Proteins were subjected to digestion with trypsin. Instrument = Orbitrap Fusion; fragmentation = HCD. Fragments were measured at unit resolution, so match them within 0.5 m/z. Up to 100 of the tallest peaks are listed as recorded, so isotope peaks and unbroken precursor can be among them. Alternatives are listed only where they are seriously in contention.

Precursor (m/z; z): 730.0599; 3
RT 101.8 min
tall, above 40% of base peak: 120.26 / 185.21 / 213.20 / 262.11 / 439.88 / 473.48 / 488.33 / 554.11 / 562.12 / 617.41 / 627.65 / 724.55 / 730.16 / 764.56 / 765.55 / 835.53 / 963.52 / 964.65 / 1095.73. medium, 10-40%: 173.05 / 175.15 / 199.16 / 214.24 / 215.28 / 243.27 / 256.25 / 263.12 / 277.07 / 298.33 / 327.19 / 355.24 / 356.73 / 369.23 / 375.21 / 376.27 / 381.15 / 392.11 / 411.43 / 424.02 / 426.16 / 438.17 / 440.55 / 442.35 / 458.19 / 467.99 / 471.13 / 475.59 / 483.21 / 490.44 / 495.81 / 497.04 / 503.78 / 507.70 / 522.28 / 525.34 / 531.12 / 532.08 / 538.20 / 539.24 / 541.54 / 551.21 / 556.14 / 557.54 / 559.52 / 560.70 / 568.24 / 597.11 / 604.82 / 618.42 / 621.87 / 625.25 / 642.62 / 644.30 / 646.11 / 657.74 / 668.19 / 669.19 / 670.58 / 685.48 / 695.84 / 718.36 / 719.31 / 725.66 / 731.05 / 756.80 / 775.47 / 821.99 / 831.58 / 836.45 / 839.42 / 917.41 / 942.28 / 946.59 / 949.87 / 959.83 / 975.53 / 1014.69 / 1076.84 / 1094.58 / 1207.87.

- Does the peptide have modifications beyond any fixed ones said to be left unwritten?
  Modifications to report: none.

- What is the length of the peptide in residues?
  A total of 21 residues.

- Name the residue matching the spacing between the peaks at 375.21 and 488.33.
  Gap 113.12: leucine or isoleucine (L/I), residue mass 113.08.

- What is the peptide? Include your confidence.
  1) VLAAAQDGLGDTIQAFELISR (confident)

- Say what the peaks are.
  120.26 is imm. F; 175.15 is y1; 185.21 is a2; 213.20 is b2; 256.25 is a3; 262.11 is y2; 355.24 is b4; 375.21 is y3; 439.88 is b10-H2O++; 488.33 is y4; 617.41 is y5; 618.42 is y5 isotope; 764.56 is y6; 835.53 is y7; 836.45 is y7 isotope; 839.42 is b9; 917.41 is y17++; 963.52 is y8; 964.65 is y8 isotope; 1094.58 is b12-H2O

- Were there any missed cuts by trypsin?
  Missed cleavages: none.

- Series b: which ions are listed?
  b2, b4 and b9.